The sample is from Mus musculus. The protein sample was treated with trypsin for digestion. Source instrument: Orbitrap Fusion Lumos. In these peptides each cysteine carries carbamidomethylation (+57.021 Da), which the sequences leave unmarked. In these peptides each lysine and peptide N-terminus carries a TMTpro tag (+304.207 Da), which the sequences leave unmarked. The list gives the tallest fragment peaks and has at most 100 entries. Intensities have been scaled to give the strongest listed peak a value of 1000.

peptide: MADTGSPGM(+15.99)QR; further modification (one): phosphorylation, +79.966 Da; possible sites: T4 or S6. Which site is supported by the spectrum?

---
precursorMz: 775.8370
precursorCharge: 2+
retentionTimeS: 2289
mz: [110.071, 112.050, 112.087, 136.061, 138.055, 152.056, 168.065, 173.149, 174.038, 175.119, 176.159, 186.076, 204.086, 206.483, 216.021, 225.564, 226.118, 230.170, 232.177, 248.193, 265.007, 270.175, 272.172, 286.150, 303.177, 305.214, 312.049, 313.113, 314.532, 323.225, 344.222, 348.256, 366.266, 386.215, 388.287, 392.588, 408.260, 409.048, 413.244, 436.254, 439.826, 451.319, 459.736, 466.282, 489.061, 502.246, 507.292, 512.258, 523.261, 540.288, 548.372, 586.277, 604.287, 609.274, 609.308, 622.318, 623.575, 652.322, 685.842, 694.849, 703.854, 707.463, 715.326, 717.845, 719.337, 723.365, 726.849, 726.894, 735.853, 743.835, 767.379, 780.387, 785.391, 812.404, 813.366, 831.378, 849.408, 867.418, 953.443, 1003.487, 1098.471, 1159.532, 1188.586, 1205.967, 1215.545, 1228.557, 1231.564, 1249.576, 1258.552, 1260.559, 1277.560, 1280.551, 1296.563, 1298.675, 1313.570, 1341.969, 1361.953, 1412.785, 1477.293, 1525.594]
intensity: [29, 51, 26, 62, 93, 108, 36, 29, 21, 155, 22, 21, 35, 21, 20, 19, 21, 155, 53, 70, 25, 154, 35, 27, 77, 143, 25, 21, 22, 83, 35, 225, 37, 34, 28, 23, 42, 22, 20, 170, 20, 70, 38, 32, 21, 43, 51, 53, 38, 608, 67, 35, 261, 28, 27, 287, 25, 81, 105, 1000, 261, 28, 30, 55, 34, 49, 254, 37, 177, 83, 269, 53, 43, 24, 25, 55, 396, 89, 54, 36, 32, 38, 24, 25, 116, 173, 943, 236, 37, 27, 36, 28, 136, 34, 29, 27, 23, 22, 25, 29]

Take b4 at 723.365 and b5 at 780.387: this evidence fits S6 and not T4. The site of modification is S6; the peptide is MADTGS(+79.97)PGM(+15.99)QR.

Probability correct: 99%
Fragment ions: {"175.119": "y1", "303.177": "y2", "604.287": "y5", "436.254": "b1", "507.292": "b2", "622.318": "b3", "723.365": "b4", "780.387": "b5", "286.150": "y2-NH3", "386.215": "y3-CH4SO", "540.288": "y5-CH4SO", "831.378": "y8-H3PO4", "849.408": "b6-H3PO4", "1003.487": "b8-H3PO4", "408.260": "a1", "726.849": "p-H3PO4²⁺", "743.835": "p-CH4SO²⁺", "112.087": "imm(R-NH3)", "305.214": "whole tag"}